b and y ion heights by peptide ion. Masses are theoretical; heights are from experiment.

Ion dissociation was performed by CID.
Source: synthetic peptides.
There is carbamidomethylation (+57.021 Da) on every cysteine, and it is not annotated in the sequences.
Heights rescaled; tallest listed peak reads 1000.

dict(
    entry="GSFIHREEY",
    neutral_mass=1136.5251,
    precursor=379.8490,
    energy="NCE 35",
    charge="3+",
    Mz=[145.061, 182.081, 292.129, 298.637, 311.124, 349.690, 367.167, 405.213, 414.212, 423.709, 440.166, 478.733, 497.243, 540.759, 542.272, 596.267, 698.373, 733.326, 827.416, 846.410],
    abundance=[61, 47, 6, 4, 1, 4, 20, 6, 9, 76, 2, 167, 1000, 57, 3, 7, 1, 6, 1, 1],
    annotation=["b2", "y1", "b3", "y4++", "y2", "b6++", "y5++", "b4", "b7++", "y6++", "y3", "b8++", "y7++", "y8++", "b5", "y4", "b6", "y5", "b7", "y6"]
)

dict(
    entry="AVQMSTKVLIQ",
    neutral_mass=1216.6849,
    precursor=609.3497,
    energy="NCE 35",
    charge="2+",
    Mz=[260.160, 299.171, 351.231, 373.245, 423.231, 430.212, 460.268, 472.313, 479.773, 517.244, 524.297, 536.315, 600.408, 618.292, 701.456, 746.387, 788.488, 845.455, 919.528, 958.539, 1047.587, 1071.623],
    abundance=[305, 119, 2, 59, 12, 75, 12, 79, 127, 104, 352, 320, 428, 29, 154, 67, 193, 161, 166, 771, 23, 1000],
    annotation=["y2", "b3", "y6++", "y3", "b8++", "b4", "y8++", "y4", "b9++", "b5", "y9++", "b10++", "y5", "b6", "y6", "b7", "y7", "b8", "y8", "b9", "y9", "b10"]
)

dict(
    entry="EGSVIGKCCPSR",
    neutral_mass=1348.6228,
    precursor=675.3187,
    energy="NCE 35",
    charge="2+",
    Mz=[262.151, 274.103, 359.204, 373.172, 404.184, 416.205, 432.694, 486.256, 489.236, 519.234, 538.771, 543.277, 582.287, 588.263, 610.797, 679.265, 807.360, 831.403, 864.381, 977.466, 991.434, 1076.534, 1088.486, 1163.566, 1175.518, 1220.587],
    abundance=[6, 28, 93, 65, 19, 1, 49, 37, 113, 138, 84, 10, 100, 24, 255, 69, 148, 29, 1000, 328, 35, 13, 4, 4, 19, 2],
    annotation=["y2", "b3", "y3", "b4", "y6++", "b8++", "y7++", "b5", "y8++", "y4", "y9++", "b6", "y10++", "b11++", "y11++", "y5", "y6", "b8", "y7", "y8", "b9", "y9", "b10", "y10", "b11", "y11"]
)

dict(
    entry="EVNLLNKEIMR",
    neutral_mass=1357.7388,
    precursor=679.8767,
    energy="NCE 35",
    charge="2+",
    Mz=[229.118, 306.159, 343.161, 395.716, 406.237, 419.243, 452.258, 456.245, 508.800, 527.301, 548.286, 565.821, 569.329, 615.355, 676.381, 683.372, 790.424, 811.467, 903.508, 940.510, 1016.592, 1053.594, 1130.635, 1184.634],
    abundance=[31, 106, 167, 26, 13, 356, 87, 144, 96, 8, 362, 587, 107, 412, 8, 11, 1000, 8, 827, 130, 179, 73, 212, 76],
    annotation=["b2", "y2", "b3", "y6++", "b7++", "y3", "y7++", "b4", "y8++", "b9++", "y4", "y9++", "b5", "y10++", "y5", "b6", "y6", "b7", "y7", "b8", "y8", "b9", "y9", "b10"]
)

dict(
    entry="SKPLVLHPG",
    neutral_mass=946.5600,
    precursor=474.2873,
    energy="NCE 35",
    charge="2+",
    Mz=[173.092, 212.121, 216.134, 263.173, 310.151, 313.187, 318.197, 319.715, 366.724, 388.245, 423.235, 426.271, 430.771, 436.771, 522.303, 525.340, 635.388, 638.424, 732.440, 775.482, 860.535],
    abundance=[41, 1, 227, 1, 18, 3, 1, 1, 214, 8, 33, 9, 12, 7, 28, 19, 18, 17, 1000, 101, 1],
    annotation=["y2", "y4++", "b2", "b5++", "y3", "b3", "y6++", "b6++", "y7++", "b7++", "y4", "b4", "y8++", "b8++", "y5", "b5", "y6", "b6", "y7", "b7", "y8"]
)